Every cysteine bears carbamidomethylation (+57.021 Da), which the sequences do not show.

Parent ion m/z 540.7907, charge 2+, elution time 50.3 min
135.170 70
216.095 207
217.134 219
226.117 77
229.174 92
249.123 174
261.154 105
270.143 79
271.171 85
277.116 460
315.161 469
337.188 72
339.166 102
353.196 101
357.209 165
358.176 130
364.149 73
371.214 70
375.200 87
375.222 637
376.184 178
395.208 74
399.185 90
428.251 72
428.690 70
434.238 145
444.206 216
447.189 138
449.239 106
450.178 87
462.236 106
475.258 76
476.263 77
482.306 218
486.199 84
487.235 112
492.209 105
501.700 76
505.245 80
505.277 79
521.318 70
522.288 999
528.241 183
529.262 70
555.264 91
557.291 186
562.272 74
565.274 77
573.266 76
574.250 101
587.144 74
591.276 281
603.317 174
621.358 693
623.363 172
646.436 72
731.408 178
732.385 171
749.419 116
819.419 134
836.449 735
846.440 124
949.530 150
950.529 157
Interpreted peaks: 217.13 is a2 | 357.21 is y3-H2O | 358.18 is int. VFE-H2O | 375.20 is int. QVF | 375.22 is y3 | 376.18 is int. VFE | 428.25 is int. ISQV | 462.24 is int. SQVF | 522.29 is y4 | 621.36 is y5 | 731.41 is y6-H2O | 732.39 is y6-NH3 | 749.42 is y6 | 819.42 is y7-NH3 | 836.45 is y7 | 949.53 is y8 | 950.53 is y8 13C
First choice: MISQVFEVK - confident, 99%
PTMs: none
Elemental formula: C49H81N11O14S
Calculated mass: 1079.5685 Da
Precursor error: -1.5 ppm
Explained intensity: 46%
Cleavages seen: 6 of 8
Stretches of unproven order: E7-K9

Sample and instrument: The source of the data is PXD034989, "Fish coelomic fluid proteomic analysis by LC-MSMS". Digestion protease: trypsin. MS used: timsTOF Pro.